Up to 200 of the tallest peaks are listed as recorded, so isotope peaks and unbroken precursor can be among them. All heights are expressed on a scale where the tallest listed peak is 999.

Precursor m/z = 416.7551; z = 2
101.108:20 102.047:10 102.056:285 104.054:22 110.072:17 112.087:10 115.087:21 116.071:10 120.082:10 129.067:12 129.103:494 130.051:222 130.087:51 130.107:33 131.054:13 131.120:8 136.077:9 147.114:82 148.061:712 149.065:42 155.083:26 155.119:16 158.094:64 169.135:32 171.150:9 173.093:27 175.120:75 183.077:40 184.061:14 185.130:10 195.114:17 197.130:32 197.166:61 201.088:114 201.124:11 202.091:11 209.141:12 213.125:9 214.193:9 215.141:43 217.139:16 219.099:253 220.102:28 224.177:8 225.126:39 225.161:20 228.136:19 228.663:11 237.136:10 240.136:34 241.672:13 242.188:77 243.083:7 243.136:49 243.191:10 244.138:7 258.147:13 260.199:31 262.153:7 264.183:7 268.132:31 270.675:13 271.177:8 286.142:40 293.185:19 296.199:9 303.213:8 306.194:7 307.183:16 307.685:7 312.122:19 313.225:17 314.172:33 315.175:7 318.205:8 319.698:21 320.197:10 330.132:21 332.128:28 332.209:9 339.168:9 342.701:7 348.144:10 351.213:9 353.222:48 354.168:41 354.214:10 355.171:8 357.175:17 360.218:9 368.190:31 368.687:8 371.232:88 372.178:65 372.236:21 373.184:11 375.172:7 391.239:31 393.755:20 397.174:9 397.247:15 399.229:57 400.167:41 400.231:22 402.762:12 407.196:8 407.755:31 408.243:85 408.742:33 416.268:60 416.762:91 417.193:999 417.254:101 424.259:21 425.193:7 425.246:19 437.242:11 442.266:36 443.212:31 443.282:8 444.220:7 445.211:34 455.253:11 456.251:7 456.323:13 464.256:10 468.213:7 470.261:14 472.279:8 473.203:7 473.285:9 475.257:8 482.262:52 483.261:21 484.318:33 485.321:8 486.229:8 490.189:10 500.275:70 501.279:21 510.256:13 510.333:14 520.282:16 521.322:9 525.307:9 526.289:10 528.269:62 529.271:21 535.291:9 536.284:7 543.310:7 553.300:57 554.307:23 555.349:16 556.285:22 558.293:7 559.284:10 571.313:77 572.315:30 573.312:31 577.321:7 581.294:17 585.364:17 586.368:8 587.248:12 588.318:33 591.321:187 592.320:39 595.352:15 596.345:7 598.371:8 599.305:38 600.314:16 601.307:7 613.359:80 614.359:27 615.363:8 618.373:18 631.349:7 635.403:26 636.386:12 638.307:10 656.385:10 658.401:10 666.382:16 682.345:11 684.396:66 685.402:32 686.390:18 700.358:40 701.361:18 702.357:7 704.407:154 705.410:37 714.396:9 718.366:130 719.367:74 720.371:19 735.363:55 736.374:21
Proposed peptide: KIAEMLK 99%
PTMs: none; Mass error: +8.2 ppm; Bonds covered: 6 of 6; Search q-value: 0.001; Neutral mass: 831.496 Da; Termini: one end was not made by the enzyme; Order not shown by the fragments: none
Fragment annotation:
147.114 → y1+ +K
260.199 → y2+ +L
391.239 → y3+ +M
520.282 → y4+ +E
591.321 → y5+ +A
704.407 → y6+ +I
242.188 → b2+ +KI
313.225 → b3+ +A
442.266 → b4+ +E
573.312 → b5+ +M
686.390 → b6+ +L
129.103 → y1-H2O+
130.087 → y1-NH3+
224.177 → b2-H2O+
225.161 → b2-NH3+
296.199 → b3-NH3+
424.259 → b4-H2O+
425.246 → b4-NH3+
213.125 → b4-NH3++
556.285 → b5-NH3+
101.108 → a1+
214.193 → a2+
658.401 → a6+
408.243 → precursor-NH3++
102.056 → imm. E
104.054 → imm. M
130.107 → y1-H2O+ isotope
243.191 → b2+ isotope
408.742 → precursor-NH3++ isotope
592.320 → y5+ isotope
705.410 → y6+ isotope

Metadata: The sample is from Desulfofundulus sp. TPOSR. The sample: strain: TPOSR (DSM 110707); genome: GCF_011393055.1; material: cells; treatment: methanol (20 mM) as electron donor; time: mid-exponential phase. Digested with trypsin. Instrument used: Orbitrap Exploris 480. Fragmentation used: HCD.